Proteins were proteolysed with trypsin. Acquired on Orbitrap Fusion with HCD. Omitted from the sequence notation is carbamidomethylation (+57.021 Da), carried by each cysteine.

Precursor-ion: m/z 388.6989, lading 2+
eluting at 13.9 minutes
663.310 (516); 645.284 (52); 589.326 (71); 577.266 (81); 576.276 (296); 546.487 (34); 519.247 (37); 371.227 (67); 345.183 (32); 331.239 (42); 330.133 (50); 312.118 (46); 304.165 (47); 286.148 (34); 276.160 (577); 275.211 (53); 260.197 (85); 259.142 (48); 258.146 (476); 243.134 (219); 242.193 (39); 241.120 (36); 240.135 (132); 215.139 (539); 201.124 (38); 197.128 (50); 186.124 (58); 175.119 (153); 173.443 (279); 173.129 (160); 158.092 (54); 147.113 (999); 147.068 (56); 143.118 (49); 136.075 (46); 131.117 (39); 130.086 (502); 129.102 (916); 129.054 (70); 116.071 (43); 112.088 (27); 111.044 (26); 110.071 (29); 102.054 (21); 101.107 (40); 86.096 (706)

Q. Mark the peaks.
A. [(175.12, "y1"), (576.28, "y5"), (663.31, "y6"), (201.12, "b2"), (258.15, "b3"), (158.09, "y1-NH3"), (259.14, "y2-NH3"), (240.14, "b3-H2O"), (173.13, "a2"), (86.10, "imm L/I"), (102.05, "imm E"), (112.09, "imm R-NH3")]

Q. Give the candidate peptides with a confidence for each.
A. LSGNETR (0.85); else something else (0.15)

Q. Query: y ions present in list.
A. y1, y5 and y6.

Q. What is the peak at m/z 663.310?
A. The identity of the m/z 663.310 peak is y6: the last 6 residues (SGNETR), charge 1+.